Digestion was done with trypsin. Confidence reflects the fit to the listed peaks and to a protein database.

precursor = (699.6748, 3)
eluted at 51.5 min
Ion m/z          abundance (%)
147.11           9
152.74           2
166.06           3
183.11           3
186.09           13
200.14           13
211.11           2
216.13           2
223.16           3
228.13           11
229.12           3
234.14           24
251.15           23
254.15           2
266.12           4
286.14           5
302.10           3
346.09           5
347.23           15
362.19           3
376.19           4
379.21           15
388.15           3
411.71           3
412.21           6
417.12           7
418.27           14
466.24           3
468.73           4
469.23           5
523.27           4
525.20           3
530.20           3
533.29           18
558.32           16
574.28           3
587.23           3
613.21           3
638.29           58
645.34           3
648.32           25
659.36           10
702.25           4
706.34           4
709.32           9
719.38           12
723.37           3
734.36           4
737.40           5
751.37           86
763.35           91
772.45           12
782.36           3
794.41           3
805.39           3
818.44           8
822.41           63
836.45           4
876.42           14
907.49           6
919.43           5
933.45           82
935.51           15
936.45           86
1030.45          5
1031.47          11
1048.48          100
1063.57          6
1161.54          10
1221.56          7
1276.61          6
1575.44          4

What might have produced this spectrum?
IHQSGDLANLDGLDDDALSK (prob. 99%)

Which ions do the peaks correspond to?
mz,ion
147.11,y1
186.09,internal AN
200.14,internal NL-CO
216.13,y2-H2O
223.16,a2
228.13,internal NL
229.12,internal DL
234.14,y2
251.15,b2
266.12,internal HQ
286.14,internal GDL
302.10,internal DDA
346.09,internal DDD
347.23,y3
376.19,b7 2+
379.21,b3
388.15,internal QSGD
411.71,b8 2+
417.12,internal DDDA
418.27,y4
466.24,b4
468.73,b9 2+
533.29,y5
638.29,b6
648.32,y6
723.37,a7
751.37,b7
763.35,y7
794.41,a8
805.39,b8-NH3
822.41,b8
876.42,y8
919.43,b9-NH3
933.45,y9
936.45,b9
1048.48,y10
Probably co-isolated: LGHATVASVAQQYLTPNTVK, 3+, precursor 700.05. Ions: y5 558.32, b8 737.40, y7 772.45, b10 907.49, y9 1063.57